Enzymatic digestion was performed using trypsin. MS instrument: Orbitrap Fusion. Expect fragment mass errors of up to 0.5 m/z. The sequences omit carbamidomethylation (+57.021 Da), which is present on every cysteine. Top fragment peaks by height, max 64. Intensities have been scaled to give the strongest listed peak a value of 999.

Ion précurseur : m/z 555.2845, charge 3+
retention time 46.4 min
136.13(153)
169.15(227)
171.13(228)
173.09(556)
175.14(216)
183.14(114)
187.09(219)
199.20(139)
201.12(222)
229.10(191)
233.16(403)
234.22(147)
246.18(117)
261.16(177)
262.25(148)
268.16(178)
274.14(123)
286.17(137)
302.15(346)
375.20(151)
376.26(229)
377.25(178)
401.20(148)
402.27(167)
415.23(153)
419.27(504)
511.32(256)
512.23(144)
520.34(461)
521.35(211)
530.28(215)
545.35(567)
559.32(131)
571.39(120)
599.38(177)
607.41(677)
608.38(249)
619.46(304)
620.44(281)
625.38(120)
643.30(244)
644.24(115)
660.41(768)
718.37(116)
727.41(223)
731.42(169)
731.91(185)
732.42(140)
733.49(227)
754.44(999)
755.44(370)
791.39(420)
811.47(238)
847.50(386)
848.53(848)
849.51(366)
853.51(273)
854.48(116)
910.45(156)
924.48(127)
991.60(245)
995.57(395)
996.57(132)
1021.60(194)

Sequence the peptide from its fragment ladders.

Since the precursor at m/z 555.2845 has charge 3+, its neutral mass is 1662.832 Da.

y ladder, read from the C-terminal end, beginning with water plus a proton (19.018):
y1 175.14: +156.12 = R
y3 419.27: +244.13 = a gap that fits D + E, or F + P, or L/I + M, or M(+15.99) + P (order open)
y4 520.34: +101.07 = T
y5 607.41: +87.07 = S
y6 754.44: +147.03 = F
y7 853.51: +99.07 = V
y8 924.48: +70.97 = A
y9 1021.60: +97.12 = P
The last y ion falls 642.24 short of MH+, which corresponds to a stretch that the mass alone does not identify

b series, reading in from the N-terminus, initial value a proton (1.007):
b2 173.09: +172.08 = a gap that fits A + T, or D + G (order open)
b3 302.15: +129.06 = E
b4 401.20: +99.05 = V
b5 530.28: +129.08 = E
b6 643.30: +113.02 = L/I
b8 811.47: +168.17 = a gap that fits A + P (order open)
b9 910.45: +98.98 = V

So far the sequence reads [gap 172.08]EVELPAVFST[gap 244.13]R, with masses in place of the unread parts. L stands for leucine or isoleucine, which have the same mass.

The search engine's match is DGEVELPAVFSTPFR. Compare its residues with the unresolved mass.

The gap of 172.08 is DG, calculated 172.048.
The gap of 244.13 is PF, calculated 244.121.
The peptide's calculated mass is 1662.825 Da.

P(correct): 0.99
What each peak is: 173.09 b2, 175.14 y1, 274.14 a3, 302.15 b3, 401.20 b4, 402.27 y3-NH3, 419.27 y3, 511.32 y9++, 520.34 y4, 521.35 y4 isotope, 530.28 b5, 607.41 y5, 608.38 y5 isotope, 643.30 b6, 644.24 b6 isotope, 754.44 y6, 755.44 y6 isotope, 811.47 b8, 853.51 y7, 854.48 y7 isotope, 910.45 b9, 924.48 y8, 1021.60 y9